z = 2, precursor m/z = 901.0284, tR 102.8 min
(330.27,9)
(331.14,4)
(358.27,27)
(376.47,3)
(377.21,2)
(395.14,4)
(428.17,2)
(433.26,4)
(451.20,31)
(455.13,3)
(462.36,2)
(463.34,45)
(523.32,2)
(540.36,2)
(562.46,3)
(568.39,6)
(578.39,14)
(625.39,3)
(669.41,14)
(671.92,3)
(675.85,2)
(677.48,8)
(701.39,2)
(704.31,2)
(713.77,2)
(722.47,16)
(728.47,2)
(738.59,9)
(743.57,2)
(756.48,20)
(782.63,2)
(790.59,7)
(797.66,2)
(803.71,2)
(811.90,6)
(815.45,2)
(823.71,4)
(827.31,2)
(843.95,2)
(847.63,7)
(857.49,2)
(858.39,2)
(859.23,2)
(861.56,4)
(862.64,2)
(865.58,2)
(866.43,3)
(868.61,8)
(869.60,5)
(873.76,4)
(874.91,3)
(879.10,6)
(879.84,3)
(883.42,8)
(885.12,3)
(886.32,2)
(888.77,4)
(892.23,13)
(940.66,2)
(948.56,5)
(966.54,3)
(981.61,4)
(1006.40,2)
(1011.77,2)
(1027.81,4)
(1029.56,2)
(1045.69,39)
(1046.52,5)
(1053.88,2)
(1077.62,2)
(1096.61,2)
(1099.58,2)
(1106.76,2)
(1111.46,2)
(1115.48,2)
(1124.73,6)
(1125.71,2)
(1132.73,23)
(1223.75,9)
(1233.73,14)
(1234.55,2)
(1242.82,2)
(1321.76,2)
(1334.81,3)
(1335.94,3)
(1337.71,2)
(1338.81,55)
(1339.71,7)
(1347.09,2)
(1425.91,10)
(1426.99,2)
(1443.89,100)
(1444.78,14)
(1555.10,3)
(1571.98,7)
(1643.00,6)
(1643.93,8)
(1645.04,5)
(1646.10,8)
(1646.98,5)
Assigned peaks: y12 at 1443.89; b11 at 1338.81; y2 at 463.34; y8 at 1045.69; b1 at 358.27; y9 at 1132.73; b5 at 756.48; y12^2+ at 722.47; b4 at 669.41; y12 M+1 at 1444.78; y3 at 578.39; y10 at 1233.73; p-18^2+ at 892.23; b12 or y12-18 at 1425.91; b10 at 1223.75; a1 at 330.27; b5-18 at 738.59; y4 at 677.48; y5 at 790.59; b11 M+1 at 1339.71; b9 at 1124.73; b3 at 568.39; y8 M+1 at 1046.52; y7 at 948.56; y6 at 861.56; y1 at 376.47; y10 M+1 at 1234.55; b8 at 1011.77; y6 M+1 at 862.64; b9 M+1 at 1125.71
Rank 1: [TMT6plex]-QPLTSPSALVDSK[TMT6plex], 99%
Mods: a TMT 6/10/11-plex tag on the N-terminus and a TMT 6/10/11-plex tag on K13
Molecular formula: C74[13C]8H139N17[15N]2O25
Theoretical neutral mass: 1800.0399 Da
Mass error: +1.3 ppm
Intensity explained: 66%
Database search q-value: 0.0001
Protein's organism: Homo sapiens
Order not fixed by the main ion series: P2-L3

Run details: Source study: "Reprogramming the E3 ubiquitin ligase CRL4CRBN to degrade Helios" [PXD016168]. Sample: Homo sapiens. Experimental condition: run type: fraction series; strain: Jurkat; material: cells; health: T-cell acute lymphoblastic leukemia cell line; time: 4 hours; tmt channels: vehicle (DMSO) x3, ALV1 1 µM, ALV2 1 µM; fraction: 17. Digest: trypsin. MS instrument: Orbitrap Fusion Lumos | fragmentation: CID. Fragment masses are of low resolution, good to about 0.5 m/z.